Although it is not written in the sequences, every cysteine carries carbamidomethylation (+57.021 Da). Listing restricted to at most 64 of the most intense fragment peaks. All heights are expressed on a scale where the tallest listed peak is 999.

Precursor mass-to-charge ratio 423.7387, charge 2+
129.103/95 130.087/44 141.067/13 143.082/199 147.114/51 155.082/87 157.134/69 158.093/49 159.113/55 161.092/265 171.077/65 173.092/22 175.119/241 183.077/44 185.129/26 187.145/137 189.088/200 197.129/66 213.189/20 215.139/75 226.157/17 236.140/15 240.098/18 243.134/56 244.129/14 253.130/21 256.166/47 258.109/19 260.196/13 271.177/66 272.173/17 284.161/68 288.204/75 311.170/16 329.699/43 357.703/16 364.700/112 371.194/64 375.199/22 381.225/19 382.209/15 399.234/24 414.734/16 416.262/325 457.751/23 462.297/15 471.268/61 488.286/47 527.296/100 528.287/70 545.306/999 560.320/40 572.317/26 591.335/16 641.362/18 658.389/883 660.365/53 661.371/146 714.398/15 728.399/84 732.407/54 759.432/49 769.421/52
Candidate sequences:
  STIEQIR: high
Chemical formula: C35H63N11O13; Calculated mass: 845.4607 Da; Precursor error: +2.6 ppm; Intensity explained: 69%; From protein: Cytoplasmic protein (BruAb1_1722, Q57BE3); Protein positions: 132-138; Protein's organism: Brucella abortus
Ions assigned: y1-NH3 (158.093), a2 (161.092), b2-H2O (171.077), y1 (175.119), internal-TI-CO (187.145), b2 (189.088), internal-TI-H2O (197.129), internal-TI (215.139), internal-EQ-H2O (240.098), internal-IE (243.134), internal-EQ (258.109), y2-NH3 (271.177), b3-H2O (284.161), y2 (288.204), y5²⁺ (329.699), internal-IEQ (371.194), y3-NH3 (399.234), prec-H2O²⁺ (414.734), y3 (416.262), y4-H2O (527.296), y4 (545.306), y5-NH3 (641.362), y5 (658.389), y6 (759.432)

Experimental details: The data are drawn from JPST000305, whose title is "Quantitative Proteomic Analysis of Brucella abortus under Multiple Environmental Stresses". The biological material was derived from Brucella abortus. The sample: strain: 104-M; material: cells. The proteins had been digested by trypsin. Instrument used: Q Exactive.